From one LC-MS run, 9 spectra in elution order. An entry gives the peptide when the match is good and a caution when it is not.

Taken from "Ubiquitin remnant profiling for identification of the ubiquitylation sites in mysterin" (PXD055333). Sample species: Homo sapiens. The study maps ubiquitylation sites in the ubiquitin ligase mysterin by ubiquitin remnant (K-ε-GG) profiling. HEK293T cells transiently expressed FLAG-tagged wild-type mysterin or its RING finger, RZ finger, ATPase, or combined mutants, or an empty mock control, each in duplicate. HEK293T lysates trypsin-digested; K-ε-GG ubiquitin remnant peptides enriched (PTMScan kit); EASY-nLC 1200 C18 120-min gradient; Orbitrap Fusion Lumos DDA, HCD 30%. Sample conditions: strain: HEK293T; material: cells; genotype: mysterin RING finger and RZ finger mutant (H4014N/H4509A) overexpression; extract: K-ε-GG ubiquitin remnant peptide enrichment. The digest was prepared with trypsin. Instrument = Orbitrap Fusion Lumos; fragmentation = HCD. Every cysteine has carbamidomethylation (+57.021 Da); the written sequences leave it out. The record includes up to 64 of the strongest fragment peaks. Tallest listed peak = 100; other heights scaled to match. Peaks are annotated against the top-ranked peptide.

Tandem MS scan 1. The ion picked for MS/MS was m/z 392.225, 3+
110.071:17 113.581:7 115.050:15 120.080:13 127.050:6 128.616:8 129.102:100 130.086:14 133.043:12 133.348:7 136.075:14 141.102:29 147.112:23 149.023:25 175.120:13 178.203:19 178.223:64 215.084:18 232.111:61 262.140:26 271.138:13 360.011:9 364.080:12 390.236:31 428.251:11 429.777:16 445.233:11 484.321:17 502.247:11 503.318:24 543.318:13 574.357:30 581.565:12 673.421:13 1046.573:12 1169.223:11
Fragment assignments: 147.11: y1+ +K | 262.14: y2+ +D | 390.24: y3+ +K | 503.32: y4+ +I | 574.36: y5+ +A | 673.42: y6+ +V | 502.25: b3+ +CVK(gg) | 129.10: y1-H2O+ | 130.09: y1-NH3+ | 133.04: a1+ | 232.11: a2+ | 428.25: int AIKD
Peptide: CVK(gg)VAIKDK [0.98]

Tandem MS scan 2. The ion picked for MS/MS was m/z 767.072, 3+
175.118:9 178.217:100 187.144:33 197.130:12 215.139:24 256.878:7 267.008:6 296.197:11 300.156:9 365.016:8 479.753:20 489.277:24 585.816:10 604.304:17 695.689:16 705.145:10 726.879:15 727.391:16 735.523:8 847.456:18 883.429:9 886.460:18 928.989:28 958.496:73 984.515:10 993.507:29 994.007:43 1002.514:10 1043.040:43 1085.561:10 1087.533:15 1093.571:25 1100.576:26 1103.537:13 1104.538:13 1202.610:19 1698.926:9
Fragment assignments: no ion series assigned
Peptide: no peptide assigned

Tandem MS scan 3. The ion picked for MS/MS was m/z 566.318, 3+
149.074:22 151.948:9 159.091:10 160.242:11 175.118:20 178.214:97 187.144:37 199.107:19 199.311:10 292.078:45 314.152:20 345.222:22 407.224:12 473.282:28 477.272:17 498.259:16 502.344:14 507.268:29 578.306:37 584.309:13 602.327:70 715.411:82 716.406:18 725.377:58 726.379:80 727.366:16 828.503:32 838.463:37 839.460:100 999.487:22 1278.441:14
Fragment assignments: no ion series assigned
Peptide: no reliable match

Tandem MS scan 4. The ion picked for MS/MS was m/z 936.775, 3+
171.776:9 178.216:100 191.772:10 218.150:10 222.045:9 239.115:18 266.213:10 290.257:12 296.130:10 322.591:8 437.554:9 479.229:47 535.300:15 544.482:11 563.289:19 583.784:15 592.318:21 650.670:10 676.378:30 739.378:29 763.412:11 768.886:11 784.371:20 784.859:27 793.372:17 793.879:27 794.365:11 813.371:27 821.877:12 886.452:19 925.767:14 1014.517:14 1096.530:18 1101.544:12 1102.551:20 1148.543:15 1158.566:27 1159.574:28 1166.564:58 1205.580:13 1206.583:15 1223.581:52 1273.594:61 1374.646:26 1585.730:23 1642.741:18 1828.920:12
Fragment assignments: 218.15: y2+ +AK | 479.23: y4+ +CT | 592.32: y5+ +I | 739.38: y6+ +F | 886.45: y7+ +F | 1014.52: y8+ +Q | 1101.54: y9+ +S | 1158.57: y10+ +G | 239.12: b2+ +HT | 296.13: b3+ +G | 563.29: b6+ +PGI | 676.38: b7+ +L | 763.41: b8+ +S | 1166.56: b12+ | 583.78: b12++ | 1223.58: b13+ +G | 784.37: y14-NH3++ | 1148.54: b12-H2O+ | 1205.58: b13-H2O+ | 535.30: a6+ | 1102.55: y9+ isotope | 1159.57: y10+ isotope | 1206.58: b13-H2O+ isotope
Peptide: HTGPGILSM(ox)ANAGPNTNGSQFFICTAK isolated at M+1 [0.90]

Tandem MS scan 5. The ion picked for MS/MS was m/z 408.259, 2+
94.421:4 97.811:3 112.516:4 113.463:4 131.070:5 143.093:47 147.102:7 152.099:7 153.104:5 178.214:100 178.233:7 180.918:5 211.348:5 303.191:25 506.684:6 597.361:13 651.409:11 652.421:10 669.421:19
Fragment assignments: no ion series assigned
Peptide: unknown

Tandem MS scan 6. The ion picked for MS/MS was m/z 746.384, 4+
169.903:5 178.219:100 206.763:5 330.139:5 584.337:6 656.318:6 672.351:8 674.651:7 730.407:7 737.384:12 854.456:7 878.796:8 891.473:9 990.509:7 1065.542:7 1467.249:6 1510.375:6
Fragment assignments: no ion series assigned
Peptide: no peptide assigned

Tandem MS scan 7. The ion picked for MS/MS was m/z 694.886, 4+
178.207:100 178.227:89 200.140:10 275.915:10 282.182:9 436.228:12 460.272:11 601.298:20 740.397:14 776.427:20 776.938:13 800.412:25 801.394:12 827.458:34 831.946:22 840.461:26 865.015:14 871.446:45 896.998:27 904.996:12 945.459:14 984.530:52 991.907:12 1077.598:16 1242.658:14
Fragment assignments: no ion series assigned
Peptide: unassigned

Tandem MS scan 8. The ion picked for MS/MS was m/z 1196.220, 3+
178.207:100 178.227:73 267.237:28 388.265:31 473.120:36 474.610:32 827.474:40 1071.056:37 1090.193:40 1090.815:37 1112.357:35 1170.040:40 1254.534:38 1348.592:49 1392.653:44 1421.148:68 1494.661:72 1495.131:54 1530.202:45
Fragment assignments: no ion series assigned
Peptide: unidentified

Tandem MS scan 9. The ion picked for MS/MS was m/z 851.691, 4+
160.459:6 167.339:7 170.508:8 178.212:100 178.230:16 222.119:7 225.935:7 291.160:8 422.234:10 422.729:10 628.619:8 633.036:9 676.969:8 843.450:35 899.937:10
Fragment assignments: no ion series assigned
Peptide: no peptide assigned